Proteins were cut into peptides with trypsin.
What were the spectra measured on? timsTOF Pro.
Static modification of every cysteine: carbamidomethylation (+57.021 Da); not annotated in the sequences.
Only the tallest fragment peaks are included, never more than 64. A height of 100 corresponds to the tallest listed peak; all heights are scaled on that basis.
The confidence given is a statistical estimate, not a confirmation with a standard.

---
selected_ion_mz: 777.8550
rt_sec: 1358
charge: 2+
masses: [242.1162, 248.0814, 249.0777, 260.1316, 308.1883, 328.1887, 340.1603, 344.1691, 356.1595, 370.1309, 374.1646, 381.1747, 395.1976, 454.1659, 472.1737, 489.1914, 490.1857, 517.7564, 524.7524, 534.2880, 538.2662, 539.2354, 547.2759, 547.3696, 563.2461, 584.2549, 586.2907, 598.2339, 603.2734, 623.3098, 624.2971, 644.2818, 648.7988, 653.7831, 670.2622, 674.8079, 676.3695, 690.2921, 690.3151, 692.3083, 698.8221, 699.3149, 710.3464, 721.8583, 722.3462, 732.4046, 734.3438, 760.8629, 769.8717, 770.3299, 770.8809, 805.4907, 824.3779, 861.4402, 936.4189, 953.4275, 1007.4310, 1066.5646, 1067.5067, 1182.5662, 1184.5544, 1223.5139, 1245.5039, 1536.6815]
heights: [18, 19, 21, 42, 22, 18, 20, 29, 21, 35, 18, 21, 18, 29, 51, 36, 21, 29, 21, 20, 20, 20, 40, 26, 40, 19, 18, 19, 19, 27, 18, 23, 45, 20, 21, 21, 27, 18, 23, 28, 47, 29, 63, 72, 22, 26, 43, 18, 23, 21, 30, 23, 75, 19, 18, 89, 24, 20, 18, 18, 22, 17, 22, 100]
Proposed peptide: SATNDLENYDKER, 99%
Modified residues: none
Mass error: -0.2 ppm
Matched intensity: 31%
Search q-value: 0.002
Precursor neutral mass: 1553.695 Da
Residues the ladder does not order: T3-N4, D10-R13
Labelled peaks:
242.12 → b(3)-H2O
356.16 → b(4)-H2O
374.16 → b(4)
472.17 → b(5)-NH3
489.19 → b(5)
524.75 → y(8)-H2O^2
547.28 → y(4)
584.25 → b(6)-H2O
690.32 → y(11)-NH3^2
698.82 → y(11)^2
710.35 → y(5)
734.34 → y(12)^2
824.38 → y(6)
936.42 → y(7)-NH3
953.43 → y(7)